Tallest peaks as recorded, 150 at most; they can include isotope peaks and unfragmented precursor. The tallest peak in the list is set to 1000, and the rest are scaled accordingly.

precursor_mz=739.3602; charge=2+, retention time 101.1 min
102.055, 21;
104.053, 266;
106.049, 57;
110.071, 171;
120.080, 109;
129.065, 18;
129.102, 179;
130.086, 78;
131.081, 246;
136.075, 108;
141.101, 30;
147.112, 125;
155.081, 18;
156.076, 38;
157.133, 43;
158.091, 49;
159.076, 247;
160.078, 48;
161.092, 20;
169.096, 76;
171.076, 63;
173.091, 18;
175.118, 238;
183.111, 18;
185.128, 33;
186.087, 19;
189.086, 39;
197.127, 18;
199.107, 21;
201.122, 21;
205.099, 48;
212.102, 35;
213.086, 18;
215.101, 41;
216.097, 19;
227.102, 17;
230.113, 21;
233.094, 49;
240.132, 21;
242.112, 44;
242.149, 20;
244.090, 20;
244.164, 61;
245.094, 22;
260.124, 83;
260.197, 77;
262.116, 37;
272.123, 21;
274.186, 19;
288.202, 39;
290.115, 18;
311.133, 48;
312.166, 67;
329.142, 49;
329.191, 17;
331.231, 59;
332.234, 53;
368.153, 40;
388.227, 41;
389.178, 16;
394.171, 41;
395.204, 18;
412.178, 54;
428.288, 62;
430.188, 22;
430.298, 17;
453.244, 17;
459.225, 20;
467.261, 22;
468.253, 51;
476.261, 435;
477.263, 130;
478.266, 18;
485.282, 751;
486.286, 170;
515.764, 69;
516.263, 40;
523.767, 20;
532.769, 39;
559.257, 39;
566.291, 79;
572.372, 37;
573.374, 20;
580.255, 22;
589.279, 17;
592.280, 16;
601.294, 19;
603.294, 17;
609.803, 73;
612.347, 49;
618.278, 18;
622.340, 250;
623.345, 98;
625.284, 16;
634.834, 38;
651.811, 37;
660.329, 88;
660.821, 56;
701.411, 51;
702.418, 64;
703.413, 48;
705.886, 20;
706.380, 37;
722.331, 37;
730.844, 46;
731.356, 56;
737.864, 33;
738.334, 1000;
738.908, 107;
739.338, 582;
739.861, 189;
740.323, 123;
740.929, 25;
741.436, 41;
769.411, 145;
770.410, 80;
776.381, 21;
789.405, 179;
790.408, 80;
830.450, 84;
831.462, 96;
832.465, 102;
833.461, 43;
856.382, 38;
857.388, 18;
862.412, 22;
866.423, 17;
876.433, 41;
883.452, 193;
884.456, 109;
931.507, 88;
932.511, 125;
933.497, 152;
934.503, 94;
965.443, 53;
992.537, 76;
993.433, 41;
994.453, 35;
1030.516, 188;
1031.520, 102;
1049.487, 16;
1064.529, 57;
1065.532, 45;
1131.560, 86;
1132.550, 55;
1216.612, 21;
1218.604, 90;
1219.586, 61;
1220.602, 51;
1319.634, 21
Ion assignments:
110.071 Imm-H
120.080 Imm-F
131.081 a2
155.081 AT-H2O internal
158.091 y1-NH3
159.076 b2
160.078 b2 iso1
161.092 TS-CO internal
171.076 TS-H2O internal
173.091 AT internal
175.118 y1
189.086 TS internal
212.102 PN internal
242.112 b3-H2O
260.124 b3
262.116 FN internal
274.186 y2
329.142 b4-H2O
388.227 y3
430.188 b5-H2O
468.253 y4-NH3
485.282 y4
486.286 y4 iso1
515.764 y8(2+)
516.263 y8(2+) iso1
566.291 y9(2+)
601.294 y10-NH3(2+)
609.803 y10(2+)
622.340 y5
623.345 y5 iso1
651.811 y11-NH3(2+)
660.329 y11(2+)
730.844 precursor-NH3(2+)
769.411 y6
770.410 y6 iso1
856.382 b8
857.388 b8 iso1
866.423 y7-NH3
883.452 y7
884.456 y7 iso1
965.443 a9
993.433 b9
1030.516 y8
1031.520 y8 iso1
1131.560 y9
1218.604 y10
1319.634 y11
Call: SATSTFNFHPNVR
Confidence: 99%
Also possible: none close
Error: -3.5 ppm; Bond coverage: 11 of 12; Protein: U5 small nuclear ribonucleoprotein 200 kDa helicase (SNRNP200, O75643); Species: Homo sapiens; Precursor neutral mass: 1476.706 Da

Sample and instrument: Sample organism: Homo sapiens. Sample details: strain: K562; treatment: none (nuclear proteome); extract: nuclear extract, FASP digest; method: label-free, SAX fractionation; fraction: SAX pH 11. Fragmentation used: HCD.